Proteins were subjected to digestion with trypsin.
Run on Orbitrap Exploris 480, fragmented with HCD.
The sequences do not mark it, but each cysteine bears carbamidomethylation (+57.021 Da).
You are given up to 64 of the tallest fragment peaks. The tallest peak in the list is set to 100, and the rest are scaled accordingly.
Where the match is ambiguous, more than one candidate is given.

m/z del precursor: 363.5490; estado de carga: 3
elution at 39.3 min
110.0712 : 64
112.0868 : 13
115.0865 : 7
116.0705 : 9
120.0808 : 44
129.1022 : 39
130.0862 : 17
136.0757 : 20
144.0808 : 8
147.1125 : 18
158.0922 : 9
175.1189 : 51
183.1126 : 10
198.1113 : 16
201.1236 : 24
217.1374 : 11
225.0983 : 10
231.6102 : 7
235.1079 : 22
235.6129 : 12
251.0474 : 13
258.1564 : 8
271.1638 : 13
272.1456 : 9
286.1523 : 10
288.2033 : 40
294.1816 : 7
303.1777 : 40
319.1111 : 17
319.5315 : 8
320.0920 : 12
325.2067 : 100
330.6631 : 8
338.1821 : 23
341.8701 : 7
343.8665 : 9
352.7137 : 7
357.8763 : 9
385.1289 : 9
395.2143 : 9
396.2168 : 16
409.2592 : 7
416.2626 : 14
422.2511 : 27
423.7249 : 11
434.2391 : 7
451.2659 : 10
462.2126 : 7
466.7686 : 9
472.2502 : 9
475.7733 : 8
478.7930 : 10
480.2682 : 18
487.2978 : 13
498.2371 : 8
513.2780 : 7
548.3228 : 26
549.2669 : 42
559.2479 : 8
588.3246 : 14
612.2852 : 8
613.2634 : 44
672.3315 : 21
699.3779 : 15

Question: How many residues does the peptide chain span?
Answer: 8 residues long.

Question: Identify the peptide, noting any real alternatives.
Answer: DLRRPIYR
Estimated probability: 0.99

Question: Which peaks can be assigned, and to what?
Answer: 175.1189: y1; 338.1821: y2; 451.2659: y3; 548.3228: y4; 352.7137: y5²⁺; 325.2067: y7³⁺; 271.1638: b4²⁺; 158.0922: y1-NH3; 434.2391: y3-NH3; 422.2511: y6-NH3²⁺; 478.7930: y7-NH3²⁺; 201.1236: a2; 357.8763: parent-NH3³⁺; 112.0868: immonium R-NH3; 136.0757: immonium Y